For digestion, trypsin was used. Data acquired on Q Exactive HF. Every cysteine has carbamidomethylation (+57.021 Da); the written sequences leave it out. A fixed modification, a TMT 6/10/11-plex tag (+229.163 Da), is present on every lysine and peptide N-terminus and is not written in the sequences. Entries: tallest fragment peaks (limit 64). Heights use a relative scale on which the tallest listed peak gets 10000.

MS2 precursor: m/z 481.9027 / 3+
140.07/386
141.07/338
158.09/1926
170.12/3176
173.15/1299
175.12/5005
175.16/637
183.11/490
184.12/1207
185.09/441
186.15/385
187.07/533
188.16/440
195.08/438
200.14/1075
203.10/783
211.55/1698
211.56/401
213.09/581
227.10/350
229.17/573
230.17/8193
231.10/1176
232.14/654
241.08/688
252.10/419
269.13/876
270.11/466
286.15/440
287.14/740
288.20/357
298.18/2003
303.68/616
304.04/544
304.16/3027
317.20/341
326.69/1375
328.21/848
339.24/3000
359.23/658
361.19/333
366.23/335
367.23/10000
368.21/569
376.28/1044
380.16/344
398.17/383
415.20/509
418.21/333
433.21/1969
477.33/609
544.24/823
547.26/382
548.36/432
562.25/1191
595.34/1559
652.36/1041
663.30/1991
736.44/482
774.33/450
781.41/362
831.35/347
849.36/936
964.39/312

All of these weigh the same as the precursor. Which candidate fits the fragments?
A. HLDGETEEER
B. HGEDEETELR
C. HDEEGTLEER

A, i.e. HLDGETEEER.

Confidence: very strong
What each peak is:
* 175.12 = y1+
* 304.16 = y2+
* 433.21 = y3+
* 562.25 = y4+
* 663.30 = y5+
* 849.36 = y7+
* 964.39 = y8+
* 367.23 = b1+
* 184.12 = b1++
* 595.34 = b3+
* 298.18 = b3++
* 652.36 = b4+
* 326.69 = b4++
* 781.41 = b5+
* 158.09 = y1-NH3+
* 286.15 = y2-H2O+
* 287.14 = y2-NH3+
* 415.20 = y3-H2O+
* 544.24 = y4-H2O+
* 774.33 = y6-H2O+
* 831.35 = y7-H2O+
* 339.24 = a1+
* 187.07 = int GE
* 203.10 = int ET-CO
* 213.09 = int ET-H2O
* 231.10 = int ET
* 230.17 = whole tag